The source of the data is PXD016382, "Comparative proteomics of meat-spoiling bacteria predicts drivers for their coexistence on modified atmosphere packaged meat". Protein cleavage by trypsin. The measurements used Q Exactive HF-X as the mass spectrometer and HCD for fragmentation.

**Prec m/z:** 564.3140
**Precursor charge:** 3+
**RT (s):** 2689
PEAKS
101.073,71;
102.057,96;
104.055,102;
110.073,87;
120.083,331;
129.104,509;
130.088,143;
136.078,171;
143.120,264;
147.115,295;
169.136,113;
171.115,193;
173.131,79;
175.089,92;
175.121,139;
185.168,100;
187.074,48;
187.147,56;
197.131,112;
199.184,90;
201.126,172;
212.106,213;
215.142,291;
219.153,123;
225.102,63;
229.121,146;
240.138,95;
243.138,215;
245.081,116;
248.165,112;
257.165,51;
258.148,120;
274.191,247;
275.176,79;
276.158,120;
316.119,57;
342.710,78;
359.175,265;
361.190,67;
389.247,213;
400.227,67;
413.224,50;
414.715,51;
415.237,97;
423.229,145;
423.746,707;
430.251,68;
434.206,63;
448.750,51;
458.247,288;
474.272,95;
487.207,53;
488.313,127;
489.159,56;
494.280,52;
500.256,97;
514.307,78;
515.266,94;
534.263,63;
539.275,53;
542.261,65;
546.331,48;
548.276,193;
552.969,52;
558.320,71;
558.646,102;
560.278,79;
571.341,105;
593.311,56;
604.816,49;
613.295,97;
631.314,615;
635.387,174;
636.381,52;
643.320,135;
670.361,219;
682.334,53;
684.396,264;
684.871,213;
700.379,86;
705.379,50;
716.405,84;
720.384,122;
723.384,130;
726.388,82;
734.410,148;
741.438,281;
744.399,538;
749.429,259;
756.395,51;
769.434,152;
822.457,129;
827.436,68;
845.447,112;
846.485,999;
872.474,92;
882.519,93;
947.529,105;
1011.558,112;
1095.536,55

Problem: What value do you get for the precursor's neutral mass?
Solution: Result 1689.920 Da; calc: (m/z − 1.00728) × 3.

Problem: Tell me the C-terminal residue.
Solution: Lysine, K.

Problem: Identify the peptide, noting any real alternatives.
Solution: KQESSALTPNFVIEK (confidence 0.99)

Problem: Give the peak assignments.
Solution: 101.073 [Imm-Q] | 102.057 [Imm-E] | 120.083 [Imm-F] | 129.104 [y1-H2O] | 130.088 [y1-NH3] | 147.115 [y1] | 240.138 [b2-NH3] | 257.165 [b2] | 258.148 [y2-H2O] | 276.158 [y2] | 359.175 [int. PNF] | 361.190 [int. NFV] | 389.247 [y3] | 414.715 [b8-NH3²⁺] | 415.237 [y7-NH3²⁺] | 423.229 [b8²⁺] | 423.746 [y7²⁺] | 458.247 [int. PNFV] | 474.272 [y8²⁺] | 488.313 [y4] | 542.261 [b5-H2O] | 560.278 [b5] | 593.311 [b11-H2O²⁺] | 613.295 [b6-H2O] | 631.314 [b6] | 635.387 [y5] | 700.379 [int. PNFVIE] | 716.405 [a7] | 726.388 [b7-H2O] | 744.399 [b7] | 749.429 [y6] | 827.436 [b8-H2O] | 845.447 [b8] | 846.485 [y7] | 947.529 [y8]

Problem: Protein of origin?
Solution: Signal peptidase I (lepB, A0A1D2KW30, Brochothrix thermosphacta), residues 112 to 126.

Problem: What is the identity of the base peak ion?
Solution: m/z 846.485, ion y7, the last 7 residues (PNFVIEK), charge 1+.